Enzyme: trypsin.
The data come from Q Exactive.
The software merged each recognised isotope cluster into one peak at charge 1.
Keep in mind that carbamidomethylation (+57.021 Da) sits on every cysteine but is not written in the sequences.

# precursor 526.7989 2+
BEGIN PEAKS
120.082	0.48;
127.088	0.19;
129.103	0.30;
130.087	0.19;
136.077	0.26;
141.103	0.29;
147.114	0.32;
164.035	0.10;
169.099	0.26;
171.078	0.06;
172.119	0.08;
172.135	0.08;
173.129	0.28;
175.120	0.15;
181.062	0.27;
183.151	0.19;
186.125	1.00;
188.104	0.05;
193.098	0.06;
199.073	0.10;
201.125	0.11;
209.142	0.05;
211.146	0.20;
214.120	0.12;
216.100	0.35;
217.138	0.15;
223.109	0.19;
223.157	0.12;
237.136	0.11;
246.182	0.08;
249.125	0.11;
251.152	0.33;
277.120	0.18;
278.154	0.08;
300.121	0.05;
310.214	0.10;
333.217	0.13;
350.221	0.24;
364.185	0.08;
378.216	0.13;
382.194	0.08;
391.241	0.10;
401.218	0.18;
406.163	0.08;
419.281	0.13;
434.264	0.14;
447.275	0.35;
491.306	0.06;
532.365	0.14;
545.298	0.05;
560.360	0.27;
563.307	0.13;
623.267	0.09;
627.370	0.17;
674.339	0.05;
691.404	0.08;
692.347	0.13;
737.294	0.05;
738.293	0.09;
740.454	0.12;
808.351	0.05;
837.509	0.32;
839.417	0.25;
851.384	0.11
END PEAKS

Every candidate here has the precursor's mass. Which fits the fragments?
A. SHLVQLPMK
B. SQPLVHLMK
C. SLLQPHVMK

SQPLVHLMK, option B. The matched b and y ions number 2 for A, 7 for B and 3 for C.

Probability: 99%
Labelled peaks:
* 147.114 = y1
* 278.154 = y2
* 391.241 = y3
* 627.370 = y5
* 740.454 = y6
* 837.509 = y7
* 216.100 = b2
* 129.103 = y1-18
* 130.087 = y1-17
* 199.073 = b2-17
* 188.104 = a2